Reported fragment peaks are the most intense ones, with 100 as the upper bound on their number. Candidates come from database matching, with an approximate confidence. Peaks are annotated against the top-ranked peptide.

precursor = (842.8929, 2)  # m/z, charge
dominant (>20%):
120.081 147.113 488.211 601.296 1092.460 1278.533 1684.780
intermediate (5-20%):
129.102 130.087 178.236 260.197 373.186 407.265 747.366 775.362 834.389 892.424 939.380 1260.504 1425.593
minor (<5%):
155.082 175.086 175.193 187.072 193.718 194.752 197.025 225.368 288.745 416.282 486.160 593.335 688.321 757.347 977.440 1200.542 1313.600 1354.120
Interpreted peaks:
y1 +K	147.113
y2 +L	260.197
y3 +F	407.265
y5 +AD	593.335
b3 +RTD	373.186
b4 +D	488.211
b5 +I	601.296
b6 +S	688.321
b7 +S	775.362
b8 +W(ox)	977.440
b9 +D	1092.460
b11 +AD	1278.533
b12 +F	1425.593
y1-H2O	129.102
y1-NH3	130.087
y7-H2O	892.424
b7-H2O	757.347
b11-H2O	1260.504
a7	747.366
precursor-NH3(2+)	834.389
precursor	1684.780
internal DA	187.072
Imm-F	120.081
Proposed sequence: RTDDISSW(ox)DADFLK (90%)
Mods: oxidation on W8
Chemical formula: C73H109N19O27
Calculated monoisotopic mass: 1683.7740 Da
Intensity explained: 88%
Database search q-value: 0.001
Protein match: S-phase kinase-associated protein 1 (LOC118263681, S4WXF0)
Position in protein: 80-93
Order taken from the database: R1-D3, A10-D11

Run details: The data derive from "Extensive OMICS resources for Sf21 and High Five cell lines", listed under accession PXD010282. The study covers Spodoptera frugiperda and Trichoplusia ni. Conditions of this sample: strain: High Five; material: cells; extract: tryptic peptides, high pH reversed-phase prefractionated; method: MaxQuant Andromeda peak list, HCD FTMS. The sample was digested using trypsin. Fragment m/z values are singly charged equivalents where a charge could be assigned, and as recorded otherwise.